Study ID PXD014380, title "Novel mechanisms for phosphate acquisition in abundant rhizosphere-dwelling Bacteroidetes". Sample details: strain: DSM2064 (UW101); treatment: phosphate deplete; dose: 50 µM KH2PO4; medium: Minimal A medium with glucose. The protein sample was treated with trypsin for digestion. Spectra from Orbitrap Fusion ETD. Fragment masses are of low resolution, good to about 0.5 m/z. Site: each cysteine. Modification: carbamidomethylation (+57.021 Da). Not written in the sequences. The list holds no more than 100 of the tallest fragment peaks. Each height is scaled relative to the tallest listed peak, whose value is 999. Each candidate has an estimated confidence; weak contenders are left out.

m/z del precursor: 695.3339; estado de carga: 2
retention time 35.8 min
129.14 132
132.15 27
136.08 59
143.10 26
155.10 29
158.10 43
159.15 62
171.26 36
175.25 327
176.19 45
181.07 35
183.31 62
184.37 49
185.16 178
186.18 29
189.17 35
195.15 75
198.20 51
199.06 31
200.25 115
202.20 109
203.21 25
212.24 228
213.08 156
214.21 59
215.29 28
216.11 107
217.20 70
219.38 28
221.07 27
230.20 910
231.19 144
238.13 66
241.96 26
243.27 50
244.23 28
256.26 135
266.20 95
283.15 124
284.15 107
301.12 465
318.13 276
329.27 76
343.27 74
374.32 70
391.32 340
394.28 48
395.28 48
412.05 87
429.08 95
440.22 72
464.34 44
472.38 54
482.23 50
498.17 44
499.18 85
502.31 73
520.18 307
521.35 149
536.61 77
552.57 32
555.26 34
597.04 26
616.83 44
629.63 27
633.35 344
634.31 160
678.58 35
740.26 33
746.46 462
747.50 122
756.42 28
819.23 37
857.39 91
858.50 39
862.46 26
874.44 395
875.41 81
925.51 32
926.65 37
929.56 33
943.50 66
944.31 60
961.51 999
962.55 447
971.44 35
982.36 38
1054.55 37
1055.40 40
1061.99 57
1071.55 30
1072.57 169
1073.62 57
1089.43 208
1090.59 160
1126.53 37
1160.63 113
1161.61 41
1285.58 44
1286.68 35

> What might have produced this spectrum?
DNAQSQLLESER
Confidence in the match: 99%

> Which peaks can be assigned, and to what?
- y1, 175.25
- y3, 391.32
- y4, 520.18
- y5, 633.35
- y6, 746.46
- y7, 874.44
- y8, 961.51
- y9, 1089.43
- y10, 1160.63
- b2, 230.20
- b3, 301.12
- b4, 429.08
- y1-NH3, 158.10
- y4-H2O, 502.31
- y7-NH3, 857.39
- y8-H2O, 943.50
- y9-H2O, 1071.55
- y9-NH3, 1072.57
- b2-H2O, 212.24
- b3-H2O, 283.15
- b4-NH3, 412.05
- b5-H2O, 498.17
- b5-NH3, 499.18
- b7-NH3, 740.26
- a2, 202.20
- y5 isotope, 634.31
- y6 isotope, 747.50
- y7-NH3 isotope, 858.50
- y7 isotope, 875.41
- y8 isotope, 962.55
- y9-NH3 isotope, 1073.62
- y9 isotope, 1090.59
- y10 isotope, 1161.61